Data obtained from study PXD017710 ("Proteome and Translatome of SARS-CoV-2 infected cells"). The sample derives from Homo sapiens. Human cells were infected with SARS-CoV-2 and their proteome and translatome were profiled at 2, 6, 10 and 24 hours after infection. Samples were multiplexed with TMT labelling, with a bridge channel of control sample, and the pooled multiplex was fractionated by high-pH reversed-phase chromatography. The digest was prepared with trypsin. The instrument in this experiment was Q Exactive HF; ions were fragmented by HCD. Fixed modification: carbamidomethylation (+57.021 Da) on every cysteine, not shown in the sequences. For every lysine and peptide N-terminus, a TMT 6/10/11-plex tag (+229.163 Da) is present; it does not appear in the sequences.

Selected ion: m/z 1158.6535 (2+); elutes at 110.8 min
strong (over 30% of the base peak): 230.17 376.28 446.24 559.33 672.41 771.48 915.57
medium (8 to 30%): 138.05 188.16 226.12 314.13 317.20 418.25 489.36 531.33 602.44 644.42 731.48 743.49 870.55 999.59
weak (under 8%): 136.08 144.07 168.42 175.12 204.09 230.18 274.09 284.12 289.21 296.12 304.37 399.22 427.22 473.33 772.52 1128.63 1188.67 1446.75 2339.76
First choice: SELIVVEEGSEPSELIK, firm
Chemical formula: C97[13C]8H176N20[15N]2O35
Calculated monoisotopic mass: 2315.2878 Da
Explained intensity: 88%
Backbone bonds with an ion: 13 of 16
Source protein: Scinderin (SCIN, Q9Y6U3)
Location: 206-222
Taxon: Homo sapiens
Precursor neutral mass: 2315.292 Da
Stretches of unproven order: G9-E11, P12-S13
Fragment matches:
| m/z | ion |
|---|---|
| 559.33 | b3 |
| 446.24 | b2 |
| 672.41 | b4 |
| 230.17 | whole tag |
| 771.48 | b5 |
| 376.28 | y1 |
| 915.57 | y6 |
| 489.36 | y2 |
| 870.55 | b6 |
| 644.42 | a4 |
| 531.33 | a3 |
| 418.25 | a2 |
| 317.20 | b1 |
| 602.44 | y3 |
| 731.48 | y4 |
| 314.13 | internal SEP |
| 999.59 | b7 |
| 743.49 | a5 |
| 1188.67 | y9 |
| 296.12 | internal SEP-18 |
| 289.21 | a1 |
| 1128.63 | b8 |
| 427.22 | internal PSEL |
| 1446.75 | y11 |